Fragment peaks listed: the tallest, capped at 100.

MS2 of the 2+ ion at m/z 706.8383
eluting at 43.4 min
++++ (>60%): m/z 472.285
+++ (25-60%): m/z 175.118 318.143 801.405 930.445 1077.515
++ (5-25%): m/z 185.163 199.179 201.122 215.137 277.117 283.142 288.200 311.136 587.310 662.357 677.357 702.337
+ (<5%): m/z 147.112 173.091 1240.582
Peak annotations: y1 +R = 175.118, y4 +PTV = 472.285, y5 +D = 587.310, y6 +N[Deamidated] = 702.337, y7 +V = 801.405, y8 +E = 930.445, y9 +F = 1077.515, y10 +Y = 1240.582, b2 +AT = 173.091, b3-H2O = 318.143, int. TV = 201.122, int. FE = 277.117, int. YF-CO = 283.142, int. YF = 311.136
Proposed peptide: ATYFEVN[Deamidated]DPTVR
Certainty: very strong
Not ruled out: none found
Chemical formula: C63H93N15O22
Theoretical neutral mass: 1411.6620 Da
Intensity explained: 86%
Stretches of unproven order: A1-T2, P9-V11

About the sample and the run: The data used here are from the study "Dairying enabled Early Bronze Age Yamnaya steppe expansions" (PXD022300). The sample: organism: Homo sapiens; material: dental calculus (ancient). Digestion: trypsin. Spectra were acquired on Q Exactive HF.